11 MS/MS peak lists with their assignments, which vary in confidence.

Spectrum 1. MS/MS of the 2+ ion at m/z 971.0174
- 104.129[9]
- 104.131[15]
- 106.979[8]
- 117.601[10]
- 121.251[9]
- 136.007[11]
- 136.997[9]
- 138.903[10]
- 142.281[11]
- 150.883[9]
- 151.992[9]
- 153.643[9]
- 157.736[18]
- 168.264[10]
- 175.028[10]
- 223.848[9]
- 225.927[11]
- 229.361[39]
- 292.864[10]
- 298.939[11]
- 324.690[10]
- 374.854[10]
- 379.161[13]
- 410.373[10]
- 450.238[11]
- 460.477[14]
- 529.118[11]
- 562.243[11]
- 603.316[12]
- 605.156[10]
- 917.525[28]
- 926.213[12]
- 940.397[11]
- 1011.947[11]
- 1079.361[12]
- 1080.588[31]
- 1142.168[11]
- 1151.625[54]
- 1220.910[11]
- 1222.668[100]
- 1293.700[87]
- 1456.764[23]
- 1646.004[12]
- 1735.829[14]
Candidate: VGLTNYAAAYC[Carbamidomethyl]TGLLLAR[Methyl] (very low)
Annotated peaks: 379.161 internal TNY, 603.316 y11-17(2+), 917.525 y8, 1080.588 y9, 1151.625 y10, 1222.668 y11, 1293.700 y12, 1456.764 y13

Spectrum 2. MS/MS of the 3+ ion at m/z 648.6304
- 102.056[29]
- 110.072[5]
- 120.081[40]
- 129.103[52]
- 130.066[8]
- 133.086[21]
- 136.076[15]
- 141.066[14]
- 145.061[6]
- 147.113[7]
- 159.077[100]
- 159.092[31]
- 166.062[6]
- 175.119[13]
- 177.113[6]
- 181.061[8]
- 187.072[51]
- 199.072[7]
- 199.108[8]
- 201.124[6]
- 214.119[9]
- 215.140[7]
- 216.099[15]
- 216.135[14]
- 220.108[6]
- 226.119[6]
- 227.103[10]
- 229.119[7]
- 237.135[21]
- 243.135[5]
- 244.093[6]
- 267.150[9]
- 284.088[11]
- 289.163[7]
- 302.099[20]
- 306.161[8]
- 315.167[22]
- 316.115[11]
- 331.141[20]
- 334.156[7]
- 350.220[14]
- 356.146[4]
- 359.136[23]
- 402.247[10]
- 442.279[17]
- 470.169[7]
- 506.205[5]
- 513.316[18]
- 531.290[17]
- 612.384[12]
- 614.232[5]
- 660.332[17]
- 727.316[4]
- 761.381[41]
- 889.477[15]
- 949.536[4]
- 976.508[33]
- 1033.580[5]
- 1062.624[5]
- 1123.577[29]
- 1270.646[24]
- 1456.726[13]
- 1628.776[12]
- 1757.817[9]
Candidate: DAED[Carbamidomethyl]WFFSKTEELNR (medium)
Annotated peaks: 102.056 immonium E, 120.081 immonium F, 159.077 a2, 159.092 immonium W, 175.119 y1, 187.072 b2, 215.140 internal EL-28, 216.135 internal SK, 243.135 internal EL, 284.088 internal ED[Carbamidomethyl]-18, 289.163 y2, 302.099 internal ED[Carbamidomethyl], 306.161 internal WF-28, 316.115 b3, 331.141 internal D[Carbamidomethyl]W-28, 334.156 internal WF, 359.136 internal D[Carbamidomethyl]W, 402.247 y3, 506.205 internal D[Carbamidomethyl]WF, 531.290 y4, 660.332 y5, 761.381 y6, 889.477 y7, 976.508 y8, 1123.577 y9, 1270.646 y10, 1456.726 y11, 1628.776 y12, 1757.817 y13

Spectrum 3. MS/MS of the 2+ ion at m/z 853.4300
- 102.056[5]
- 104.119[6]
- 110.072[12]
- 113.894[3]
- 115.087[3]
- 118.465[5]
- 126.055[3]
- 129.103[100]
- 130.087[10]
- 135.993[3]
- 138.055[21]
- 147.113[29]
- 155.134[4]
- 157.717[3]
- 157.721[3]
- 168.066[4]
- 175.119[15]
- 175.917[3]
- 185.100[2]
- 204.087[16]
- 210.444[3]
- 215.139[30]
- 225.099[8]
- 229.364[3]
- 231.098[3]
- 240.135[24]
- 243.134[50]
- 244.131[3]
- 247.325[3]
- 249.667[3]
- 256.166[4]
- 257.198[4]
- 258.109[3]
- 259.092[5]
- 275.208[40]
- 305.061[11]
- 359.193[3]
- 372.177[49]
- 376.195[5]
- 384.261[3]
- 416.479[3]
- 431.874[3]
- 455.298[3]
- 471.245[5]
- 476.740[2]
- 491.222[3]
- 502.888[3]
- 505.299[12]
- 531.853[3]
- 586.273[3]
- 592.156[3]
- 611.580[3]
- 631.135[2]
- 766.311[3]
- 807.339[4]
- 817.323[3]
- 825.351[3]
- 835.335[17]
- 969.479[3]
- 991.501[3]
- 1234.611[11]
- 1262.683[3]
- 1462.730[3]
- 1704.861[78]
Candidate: IEEVDKEDEITEKK at M+1 (high)
Mods: none
Annotated peaks: 102.056 immonium E, 129.103 y1-18, 130.087 y1-17, 147.113 y1, 215.139 a2, 243.134 b2, 257.198 y2-18, 275.208 y2, 359.193 internal TEK, 372.177 b3, 471.245 b4, 505.299 y4, 586.273 b5, 991.501 y8, 1234.611 y10, 1462.730 y12, 1704.861 parent

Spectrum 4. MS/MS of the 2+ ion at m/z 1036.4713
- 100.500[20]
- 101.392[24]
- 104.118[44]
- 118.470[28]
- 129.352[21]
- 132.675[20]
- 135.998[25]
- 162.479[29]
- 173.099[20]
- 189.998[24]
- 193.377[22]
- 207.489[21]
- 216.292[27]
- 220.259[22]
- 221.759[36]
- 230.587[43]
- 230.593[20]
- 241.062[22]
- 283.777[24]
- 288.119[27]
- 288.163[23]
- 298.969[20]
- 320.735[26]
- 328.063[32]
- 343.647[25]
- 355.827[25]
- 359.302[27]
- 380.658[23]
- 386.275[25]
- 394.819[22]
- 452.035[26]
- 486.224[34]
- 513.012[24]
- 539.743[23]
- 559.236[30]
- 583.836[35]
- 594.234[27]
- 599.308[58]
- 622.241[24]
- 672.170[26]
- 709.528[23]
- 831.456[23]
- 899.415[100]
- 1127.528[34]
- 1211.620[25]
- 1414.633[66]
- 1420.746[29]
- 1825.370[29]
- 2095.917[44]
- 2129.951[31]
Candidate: AATGEEVSAEDLGGADLHC[Carbamidomethyl]R[Methyl] (low)
Annotated peaks: 288.119 internal TGE, 486.224 y3, 559.236 b6, 599.308 y4, 899.415 y8, 1127.528 y10, 1414.633 y13

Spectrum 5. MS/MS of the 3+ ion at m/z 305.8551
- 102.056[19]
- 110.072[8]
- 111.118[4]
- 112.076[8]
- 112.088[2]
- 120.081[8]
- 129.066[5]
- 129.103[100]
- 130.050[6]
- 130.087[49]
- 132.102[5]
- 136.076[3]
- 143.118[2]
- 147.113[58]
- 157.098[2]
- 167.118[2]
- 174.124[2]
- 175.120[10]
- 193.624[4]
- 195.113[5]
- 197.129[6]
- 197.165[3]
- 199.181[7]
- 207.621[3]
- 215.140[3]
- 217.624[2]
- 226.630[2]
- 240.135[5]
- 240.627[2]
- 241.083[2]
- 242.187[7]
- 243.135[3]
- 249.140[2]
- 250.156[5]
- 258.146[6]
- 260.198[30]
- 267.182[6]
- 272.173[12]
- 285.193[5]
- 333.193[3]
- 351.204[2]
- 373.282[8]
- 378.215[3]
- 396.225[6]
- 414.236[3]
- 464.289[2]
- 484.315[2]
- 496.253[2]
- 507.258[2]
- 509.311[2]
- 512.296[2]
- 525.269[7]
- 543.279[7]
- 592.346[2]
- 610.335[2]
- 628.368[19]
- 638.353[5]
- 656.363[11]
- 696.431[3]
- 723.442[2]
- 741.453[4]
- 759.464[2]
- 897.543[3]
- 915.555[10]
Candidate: [Formyl]-KKEELLK (medium); K[Formyl]KEELLK (very low)
The site of the modification is ambiguous.
Annotated peaks, assuming the first: 102.056 immonium E, 129.103 a1, 130.087 y1-17, 147.113 y1, 157.098 b1, 207.621 b3(2+), 215.140 internal EL-28, 240.135 internal KE-18, 242.187 y2-18, 243.135 internal EL, 258.146 internal KE, 260.198 y2, 267.182 b2-18, 285.193 b2, 373.282 y3, 396.225 b3-18, 414.236 b3, 484.315 y4-18, 525.269 b4-18, 543.279 b4, 628.368 a5, 638.353 b5-18, 656.363 b5, 741.453 y6-18, 759.464 y6, 915.555 parent

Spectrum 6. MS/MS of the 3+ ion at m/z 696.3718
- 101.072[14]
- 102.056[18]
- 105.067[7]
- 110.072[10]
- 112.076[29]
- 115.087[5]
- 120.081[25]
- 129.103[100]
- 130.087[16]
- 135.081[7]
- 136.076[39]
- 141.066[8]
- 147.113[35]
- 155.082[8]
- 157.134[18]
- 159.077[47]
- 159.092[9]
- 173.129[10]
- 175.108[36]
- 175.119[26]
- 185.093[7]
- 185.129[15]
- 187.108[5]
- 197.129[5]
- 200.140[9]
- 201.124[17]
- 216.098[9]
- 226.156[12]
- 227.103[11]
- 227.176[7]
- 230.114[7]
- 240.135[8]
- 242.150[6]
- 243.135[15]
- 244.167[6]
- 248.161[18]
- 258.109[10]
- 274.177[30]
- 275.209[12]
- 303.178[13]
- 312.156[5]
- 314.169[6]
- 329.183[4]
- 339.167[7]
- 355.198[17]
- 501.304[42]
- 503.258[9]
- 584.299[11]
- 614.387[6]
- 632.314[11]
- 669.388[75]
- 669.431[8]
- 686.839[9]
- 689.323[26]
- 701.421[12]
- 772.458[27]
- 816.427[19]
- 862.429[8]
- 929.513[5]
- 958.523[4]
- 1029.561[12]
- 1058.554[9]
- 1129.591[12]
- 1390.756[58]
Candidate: KPYVVNDLEAE[Carbamidomethyl]ASLPEKK (fairly high)
Mods: carbamidomethylation on E11
Annotated peaks: 102.056 immonium E, 105.067 b2-17(2+), 129.103 y1-18, 130.087 y1-17, 136.076 immonium Y, 147.113 y1, 226.156 b2, 242.150 y4-18(2+), 275.209 y2, 355.198 internal PEK, 501.304 y4, 614.387 y5, 701.421 y6, 772.458 y7, 816.427 b7, 929.513 b8, 958.523 y8, 1029.561 y9, 1058.554 b9, 1129.591 b10

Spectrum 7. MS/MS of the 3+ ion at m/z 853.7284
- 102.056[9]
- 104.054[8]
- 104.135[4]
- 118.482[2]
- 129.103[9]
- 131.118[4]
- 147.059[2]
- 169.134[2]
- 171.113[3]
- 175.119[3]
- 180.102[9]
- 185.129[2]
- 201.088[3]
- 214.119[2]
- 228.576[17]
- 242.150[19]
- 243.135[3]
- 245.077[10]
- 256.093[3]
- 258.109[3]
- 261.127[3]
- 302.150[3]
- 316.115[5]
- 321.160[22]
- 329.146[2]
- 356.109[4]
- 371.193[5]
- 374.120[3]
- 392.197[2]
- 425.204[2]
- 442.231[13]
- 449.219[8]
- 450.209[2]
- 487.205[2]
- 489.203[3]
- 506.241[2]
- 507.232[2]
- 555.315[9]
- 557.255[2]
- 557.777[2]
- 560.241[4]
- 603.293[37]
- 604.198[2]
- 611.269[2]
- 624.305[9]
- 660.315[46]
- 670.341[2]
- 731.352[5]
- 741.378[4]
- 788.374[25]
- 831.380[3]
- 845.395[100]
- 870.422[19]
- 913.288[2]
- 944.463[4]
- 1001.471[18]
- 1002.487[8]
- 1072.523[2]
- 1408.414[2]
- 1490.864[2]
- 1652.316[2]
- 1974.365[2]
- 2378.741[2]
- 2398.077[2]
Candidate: LQEALDAEMLEDEAGVGGAGPGGAC[Propionamide]K (medium)
Annotated peaks: 102.056 immonium E, 104.054 immonium M, 129.103 y1-18, 185.129 internal AL, 201.088 internal EA, 214.119 internal GVG, 242.150 b2, 243.135 internal LE, 245.077 internal ED, 258.109 internal QE, 302.150 y6(2+), 316.115 internal DAE, 321.160 y2, 329.146 internal QEA, 356.109 internal EDE-18, 371.193 b3, 374.120 internal EDE, 392.197 y3, 425.204 b4-17, 442.231 b4, 449.219 y4, 487.205 internal LEDE, 489.203 internal MLED, 506.241 y5, 555.315 b5, 603.293 y6, 660.315 y7, 670.341 b6, 731.352 y8, 741.378 b7, 788.374 y9, 845.395 y10, 870.422 b8, 944.463 y11, 1001.471 b9, 1072.523 y13

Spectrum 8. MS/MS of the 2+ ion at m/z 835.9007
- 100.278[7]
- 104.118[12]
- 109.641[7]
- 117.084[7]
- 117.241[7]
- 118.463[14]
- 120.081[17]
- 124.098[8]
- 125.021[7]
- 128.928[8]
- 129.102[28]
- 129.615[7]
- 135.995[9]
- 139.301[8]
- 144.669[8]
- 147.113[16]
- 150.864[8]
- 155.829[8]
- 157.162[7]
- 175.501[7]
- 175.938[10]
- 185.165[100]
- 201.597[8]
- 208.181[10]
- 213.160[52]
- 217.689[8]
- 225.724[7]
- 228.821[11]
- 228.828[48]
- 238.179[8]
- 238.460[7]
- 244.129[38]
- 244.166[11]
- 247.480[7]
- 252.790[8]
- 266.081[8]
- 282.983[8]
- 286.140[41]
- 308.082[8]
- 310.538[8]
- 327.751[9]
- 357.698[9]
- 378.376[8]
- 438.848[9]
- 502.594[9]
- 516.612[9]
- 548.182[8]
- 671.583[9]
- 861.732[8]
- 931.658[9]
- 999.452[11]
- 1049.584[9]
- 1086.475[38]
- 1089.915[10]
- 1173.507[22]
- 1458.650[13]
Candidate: VLGDLSSED[Methyl]GC[Carbamidomethyl]TYLK (very low); VLGDLSSE[Methyl]DGC[Carbamidomethyl]TYLK (very low)
The site of the modification is ambiguous.
Annotated peaks, assuming the first: 129.102 y1-18, 147.113 y1, 185.165 a2, 213.160 b2, 286.140 internal LGD, 999.452 y8, 1086.475 y9, 1173.507 y10, 1458.650 y13

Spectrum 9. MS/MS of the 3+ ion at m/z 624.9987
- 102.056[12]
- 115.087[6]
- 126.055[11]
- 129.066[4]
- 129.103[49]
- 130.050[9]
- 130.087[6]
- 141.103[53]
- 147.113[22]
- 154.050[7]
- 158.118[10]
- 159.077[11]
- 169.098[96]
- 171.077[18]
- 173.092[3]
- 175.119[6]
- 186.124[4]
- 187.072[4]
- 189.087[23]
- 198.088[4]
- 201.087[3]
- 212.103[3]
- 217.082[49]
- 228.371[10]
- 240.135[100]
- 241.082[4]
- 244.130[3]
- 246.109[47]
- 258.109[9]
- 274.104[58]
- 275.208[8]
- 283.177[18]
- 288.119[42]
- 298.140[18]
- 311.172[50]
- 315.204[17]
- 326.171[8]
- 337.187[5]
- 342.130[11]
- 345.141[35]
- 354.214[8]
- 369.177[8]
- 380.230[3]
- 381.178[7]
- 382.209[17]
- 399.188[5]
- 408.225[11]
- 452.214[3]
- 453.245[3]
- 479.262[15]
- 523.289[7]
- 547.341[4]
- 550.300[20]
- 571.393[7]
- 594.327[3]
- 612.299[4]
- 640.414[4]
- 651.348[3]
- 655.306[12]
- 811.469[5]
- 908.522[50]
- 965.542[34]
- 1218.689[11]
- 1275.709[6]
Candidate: SE[Carbamidomethyl]AAPAAPAAAPPAEKAPAK (very low); [Carbamidomethyl]-SEAAPAAPAAAPPAEKAPAK (very low)
The site of the modification is ambiguous.
Annotated peaks, assuming the first: 102.056 immonium E, 129.103 y1-18, 130.087 y1-17, 147.113 y1, 240.135 internal AAP, 246.109 a2, 274.104 b2, 298.140 internal PAE, 311.172 internal AAPA, 315.204 y3, 337.187 internal PAAP, 345.141 b3, 408.225 internal PAAPA, 479.262 internal PAAPAA, 523.289 internal PPAEK, 594.327 internal PPAEKA, 655.306 b7, 811.469 y8, 908.522 y9, 1218.689 y13

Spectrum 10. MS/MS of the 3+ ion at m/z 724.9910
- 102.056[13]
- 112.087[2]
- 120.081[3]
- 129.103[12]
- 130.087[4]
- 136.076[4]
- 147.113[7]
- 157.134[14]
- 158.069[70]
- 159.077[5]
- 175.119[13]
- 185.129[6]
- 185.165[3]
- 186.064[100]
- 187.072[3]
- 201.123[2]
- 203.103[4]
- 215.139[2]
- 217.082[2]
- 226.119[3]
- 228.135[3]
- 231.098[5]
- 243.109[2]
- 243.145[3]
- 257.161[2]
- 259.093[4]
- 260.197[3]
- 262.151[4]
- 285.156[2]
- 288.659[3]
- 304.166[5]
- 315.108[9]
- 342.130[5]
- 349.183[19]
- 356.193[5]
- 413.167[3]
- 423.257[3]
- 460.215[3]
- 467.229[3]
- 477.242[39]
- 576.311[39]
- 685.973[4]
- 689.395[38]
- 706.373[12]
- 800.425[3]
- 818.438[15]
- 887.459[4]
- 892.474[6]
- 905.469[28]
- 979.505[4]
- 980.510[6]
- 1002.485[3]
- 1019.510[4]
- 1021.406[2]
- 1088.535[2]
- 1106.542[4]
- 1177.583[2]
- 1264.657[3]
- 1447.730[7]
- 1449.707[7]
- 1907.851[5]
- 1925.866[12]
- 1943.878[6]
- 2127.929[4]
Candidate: not identified

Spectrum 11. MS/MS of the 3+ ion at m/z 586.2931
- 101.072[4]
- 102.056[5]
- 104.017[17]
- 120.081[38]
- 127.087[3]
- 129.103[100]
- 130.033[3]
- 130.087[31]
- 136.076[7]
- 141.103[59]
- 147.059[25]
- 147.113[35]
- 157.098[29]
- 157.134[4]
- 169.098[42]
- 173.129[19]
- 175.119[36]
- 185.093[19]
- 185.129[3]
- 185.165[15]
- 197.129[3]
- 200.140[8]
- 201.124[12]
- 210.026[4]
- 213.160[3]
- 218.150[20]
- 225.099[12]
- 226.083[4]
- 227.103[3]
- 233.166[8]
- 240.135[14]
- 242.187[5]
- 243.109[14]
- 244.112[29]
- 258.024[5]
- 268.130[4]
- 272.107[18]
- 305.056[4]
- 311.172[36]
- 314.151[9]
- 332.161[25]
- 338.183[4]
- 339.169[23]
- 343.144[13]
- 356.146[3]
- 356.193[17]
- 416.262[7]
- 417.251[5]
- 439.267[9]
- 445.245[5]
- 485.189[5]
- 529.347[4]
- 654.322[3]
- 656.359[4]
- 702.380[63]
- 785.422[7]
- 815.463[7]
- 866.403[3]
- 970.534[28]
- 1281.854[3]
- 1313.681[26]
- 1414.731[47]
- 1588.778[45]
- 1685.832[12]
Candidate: APC[Propionamide]TGPSREEELAAVR (very low)
Annotated peaks: 102.056 immonium E, 141.103 a2, 169.098 b2, 175.119 y1, 343.144 b3, 416.262 y4, 529.347 y5, 1313.681 y12, 1414.731 y13, 1588.778 y14, 1685.832 y15

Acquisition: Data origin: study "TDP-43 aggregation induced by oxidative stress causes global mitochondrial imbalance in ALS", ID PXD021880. The sample was prepared from Mus musculus. The peptides come from proteins digested with trypsin. Instrument = Q Exactive HF. The software merged each recognised isotope cluster into one peak at charge 1.